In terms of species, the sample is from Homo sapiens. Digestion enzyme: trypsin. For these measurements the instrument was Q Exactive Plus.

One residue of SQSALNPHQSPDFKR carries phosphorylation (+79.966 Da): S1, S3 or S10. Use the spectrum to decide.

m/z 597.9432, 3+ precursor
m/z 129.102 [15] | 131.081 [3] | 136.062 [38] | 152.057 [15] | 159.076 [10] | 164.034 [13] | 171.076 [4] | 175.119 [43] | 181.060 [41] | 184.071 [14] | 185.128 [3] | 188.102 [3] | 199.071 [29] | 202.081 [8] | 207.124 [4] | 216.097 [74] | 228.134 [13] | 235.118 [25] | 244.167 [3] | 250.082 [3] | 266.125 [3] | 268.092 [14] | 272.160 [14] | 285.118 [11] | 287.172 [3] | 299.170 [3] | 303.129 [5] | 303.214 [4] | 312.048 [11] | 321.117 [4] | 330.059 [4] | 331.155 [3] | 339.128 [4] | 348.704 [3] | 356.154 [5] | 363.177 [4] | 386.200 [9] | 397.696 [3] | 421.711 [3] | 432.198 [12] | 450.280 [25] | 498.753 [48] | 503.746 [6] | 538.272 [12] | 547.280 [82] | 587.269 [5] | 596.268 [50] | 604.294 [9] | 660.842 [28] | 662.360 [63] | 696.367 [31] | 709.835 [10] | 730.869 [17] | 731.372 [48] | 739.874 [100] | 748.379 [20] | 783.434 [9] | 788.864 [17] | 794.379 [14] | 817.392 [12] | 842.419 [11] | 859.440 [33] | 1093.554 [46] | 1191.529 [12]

The site turns out to be S10: SQSALNPHQS[Phospho]PDFKR. The evidence from y9 2+ at 596.268, y11 2+ at 709.835 and y9 at 1191.529 fits S10 and not S3. The evidence from b2 at 216.097, y9 2+ at 596.268 and y13 2+ at 788.864 fits S10 and not S1.

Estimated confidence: very high
Peak labels: 175.119 = y1 | 303.214 = y2 | 450.280 = y3 | 662.360 = y5 | 1191.529 = y9 | 596.268 = y9 2+ | 709.835 = y11 2+ | 788.864 = y13 2+ | 216.097 = b2 | 303.129 = b3 | 859.440 = y7-H3PO4 | 498.753 = y8-H3PO4 2+ | 1093.554 = y9-H3PO4 | 547.280 = y9-H3PO4 2+ | 660.842 = y11-H3PO4 2+ | 696.367 = y12-H3PO4 2+ | 739.874 = y13-H3PO4 2+ | 199.071 = b2-NH3 | 285.118 = b3-H2O | 356.154 = b4-H2O | 817.392 = b8-H2O | 188.102 = a2 | 131.081 = internal SA-CO | 159.076 = internal SA | 185.128 = internal AL | 207.124 = internal PH-CO | 228.134 = internal LN | 235.118 = internal PH | 266.125 = internal HQ | 272.160 = internal SAL | 299.170 = internal ALN | 363.177 = internal PHQ | 386.200 = internal SALN